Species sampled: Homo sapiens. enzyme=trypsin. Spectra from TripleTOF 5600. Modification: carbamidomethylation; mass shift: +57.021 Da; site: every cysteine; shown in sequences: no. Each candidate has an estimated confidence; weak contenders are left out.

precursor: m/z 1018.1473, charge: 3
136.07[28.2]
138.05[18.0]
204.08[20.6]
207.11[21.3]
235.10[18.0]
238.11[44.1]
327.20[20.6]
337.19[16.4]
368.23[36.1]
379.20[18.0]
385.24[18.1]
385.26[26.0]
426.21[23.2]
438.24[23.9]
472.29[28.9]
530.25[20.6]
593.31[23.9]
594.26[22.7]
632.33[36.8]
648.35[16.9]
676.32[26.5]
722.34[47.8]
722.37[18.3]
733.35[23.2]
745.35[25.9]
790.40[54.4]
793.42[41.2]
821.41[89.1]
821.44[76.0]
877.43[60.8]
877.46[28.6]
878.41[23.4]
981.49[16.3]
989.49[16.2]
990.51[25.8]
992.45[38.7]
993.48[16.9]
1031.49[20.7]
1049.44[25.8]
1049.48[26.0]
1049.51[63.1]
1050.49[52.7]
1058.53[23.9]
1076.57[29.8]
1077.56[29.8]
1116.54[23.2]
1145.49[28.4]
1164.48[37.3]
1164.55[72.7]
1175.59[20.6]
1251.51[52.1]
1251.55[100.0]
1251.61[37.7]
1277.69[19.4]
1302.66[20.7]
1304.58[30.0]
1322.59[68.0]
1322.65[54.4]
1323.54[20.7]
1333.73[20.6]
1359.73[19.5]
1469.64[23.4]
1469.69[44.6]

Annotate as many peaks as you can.
385.26 y3, 472.29 y4, 632.33 y5, 790.40 y7, 877.43 y8, 992.45 y9, 1049.48 y10, 1164.48 y11, 1251.51 y12, 1322.59 y13, 1469.64 y14, 379.20 b3, 593.31 b5, 722.34 b6, 821.41 b7, 989.49 b9, 1175.59 b11, 368.23 y3-NH3, 1304.58 y13-H2O, 1058.53 b10-H2O, 530.25 b10-NH3 2+, 993.48 b19-H2O 2+

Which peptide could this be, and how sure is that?
KYSDVEVPASVTGYSFASDGDSGTCSPLR
Confidence: confident

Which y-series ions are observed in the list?
y3, y4, y5, y7, y8, y9, y10, y11, y12, y13 and y14.